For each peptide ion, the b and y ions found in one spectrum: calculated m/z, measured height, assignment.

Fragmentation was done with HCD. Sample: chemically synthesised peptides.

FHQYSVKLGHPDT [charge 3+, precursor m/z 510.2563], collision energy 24
120.066;34 "y1"
235.092;23 "y2"
285.135;631 "b2"
320.158;34 "y6^2"
332.145;872 "y3"
384.206;115 "y7^2"
413.193;126 "b3"
433.740;46 "y8^2"
445.730;11 "b7^2"
469.204;23 "y4"
502.272;80 "b8^2"
530.782;23 "b9^2"
558.788;103 "y10^2"
576.257;46 "b4"
599.312;999 "b10^2"
622.817;563 "y11^2"
639.310;207 "y6"
663.289;57 "b5"
691.347;172 "y12^2"
705.352;46 "b12^2"
762.357;126 "b6"
767.405;115 "y7"
866.473;23 "y8"
953.505;23 "y9"

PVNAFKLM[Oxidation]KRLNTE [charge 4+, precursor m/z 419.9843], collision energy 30
148.060;999 "y1"
197.128;609 "b2"
249.108;270 "y2"
311.171;500 "b3"
329.190;10 "b6^2"
382.208;519 "b4"
385.732;50 "b7^2"
401.234;40 "b10^3"
438.929;90 "b11^3"
454.237;20 "y7^2"
476.943;340 "b12^3"
510.626;160 "b13^3"
510.779;80 "y8^2"
527.292;30 "y13^3"
529.277;50 "b5"
574.826;160 "y9^2"
601.347;70 "b10^2"
632.336;30 "y5"
648.361;70 "y10^2"
657.372;50 "b6"
683.879;100 "y11^2"
714.911;60 "b12^2"
740.901;110 "y12^2"
760.431;40 "y6"
907.467;20 "y7"
1020.551;20 "y8"

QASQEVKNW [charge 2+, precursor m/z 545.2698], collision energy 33
200.103;460 "b2"
205.097;559 "y1"
287.135;330 "b3"
319.140;749 "y2"
402.206;90 "y6^2"
415.194;70 "b4"
443.225;160 "b8^2"
447.235;999 "y3"
544.236;100 "b5"
546.303;430 "y4"
643.305;100 "b6"
675.346;400 "y5"
803.405;100 "y6"
885.442;130 "b8"
890.437;430 "y7"
961.474;130 "y8"

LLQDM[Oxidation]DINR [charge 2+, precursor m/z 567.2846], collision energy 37
175.119;412 "y1"
227.175;360 "b2"
289.162;649 "y2"
332.658;41 "y5^2"
355.234;31 "b3"
390.171;10 "y6^2"
402.246;999 "y3"
454.201;41 "y7^2"
470.261;21 "b4"
510.743;21 "y8^2"
517.273;505 "y4"
664.308;309 "y5"
779.335;525 "y6"
907.394;350 "y7"
1020.478;51 "y8"

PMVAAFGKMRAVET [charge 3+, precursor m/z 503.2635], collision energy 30
120.066;553 "y1"
229.101;595 "b2"
249.108;42 "y2"
328.169;213 "b3"
399.206;149 "b4"
417.729;42 "y7^2"
446.239;85 "y8^2"
470.243;234 "b5"
519.774;213 "y9^2"
545.288;64 "b10^2"
555.292;255 "y10^2"
575.315;128 "y5"
580.807;255 "b11^2"
590.811;489 "y11^2"
617.312;64 "b6"
630.341;85 "b12^2"
640.345;999 "y12^2"
674.333;42 "b7"
694.862;191 "b13^2"
705.865;893 "y13^2"
706.355;914 "y6"
834.450;106 "y7"
891.472;340 "y8"
1038.540;149 "y9"
1109.577;106 "y10"
1160.607;42 "b11"
1180.614;85 "y11"

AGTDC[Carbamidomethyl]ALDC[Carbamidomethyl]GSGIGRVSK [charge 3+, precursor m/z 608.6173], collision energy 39
129.066;410 "b2"
147.113;330 "y1"
230.114;200 "b3"
234.145;290 "y2"
330.214;70 "y6^2"
333.213;110 "y3"
358.724;100 "y7^2"
402.240;70 "y8^2"
430.751;100 "y9^2"
489.314;60 "y4"
505.171;90 "b5"
510.766;400 "y10^2"
546.336;989 "y5"
568.280;360 "y11^2"
576.208;80 "b6"
624.822;360 "y12^2"
659.420;290 "y6"
660.340;210 "y13^2"
716.441;849 "y7"
740.356;180 "y14^2"
797.869;110 "y15^2"
803.473;559 "y8"
860.495;999 "y9"
1020.526;759 "y10"
1135.552;729 "y11"
1248.636;310 "y12"
1319.674;120 "y13"

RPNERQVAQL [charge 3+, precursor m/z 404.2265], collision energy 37
132.102;414 "y1"
254.161;158 "b2"
260.160;24 "y2"
327.178;853 "b5^2"
368.204;49 "b3"
391.207;999 "b6^2"
440.741;439 "b7^2"
476.260;280 "b8^2"
497.247;146 "b4"
540.289;61 "b9^2"
653.348;134 "b5"
781.406;24 "b6"
880.475;49 "b7"
951.512;24 "b8"

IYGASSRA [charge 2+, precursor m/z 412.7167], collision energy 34
277.155;30 "b2"
333.188;20 "y3"
334.176;20 "b3"
356.175;10 "y7^2"
420.220;60 "y4"
491.257;60 "y5"
548.279;999 "y6"
711.342;420 "y7"

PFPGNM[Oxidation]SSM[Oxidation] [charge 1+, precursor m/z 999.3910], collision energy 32
166.053;38 "y1"
245.128;132 "b2"
253.085;57 "y2"
340.117;57 "y3"
399.203;38 "b4"
487.153;38 "y4"
513.246;38 "b5"
601.196;38 "y5"
660.281;38 "b6"
755.270;999 "y7"
902.338;75 "y8"

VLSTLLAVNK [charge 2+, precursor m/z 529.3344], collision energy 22
147.113;20 "y1"
213.160;579 "b2"
261.156;50 "y2"
300.192;70 "b3"
360.224;40 "y3"
401.239;30 "b4"
423.258;40 "y8^2"
431.261;110 "y4"
479.800;20 "y9^2"
514.324;60 "b5"
544.345;180 "y5"
627.408;30 "b6"
657.429;90 "y6"
698.445;20 "b7"
758.477;110 "y7"
845.509;999 "y8"
958.593;60 "y9"

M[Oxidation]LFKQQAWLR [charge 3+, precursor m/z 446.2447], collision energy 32
175.119;519 "y1"
237.645;30 "y3^2"
261.127;150 "b2"
273.163;10 "y4^2"
288.203;450 "y2"
332.678;30 "b5^2"
401.222;20 "y6^2"
465.269;300 "y7^2"
474.282;999 "y3"
536.290;30 "b4"
538.804;210 "y8^2"
545.319;769 "y4"
595.346;40 "y9^2"
664.349;60 "b5"
673.378;490 "y5"
801.437;589 "y6"
929.532;90 "y7"
1076.600;10 "y8"

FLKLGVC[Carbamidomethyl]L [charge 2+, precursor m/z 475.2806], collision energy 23
132.102;789 "y1"
261.160;350 "b2"
292.133;240 "y2"
409.733;350 "b7^2"
561.307;160 "y5"
658.429;280 "b6"
689.401;999 "y6"
802.486;180 "y7"
818.459;330 "b7"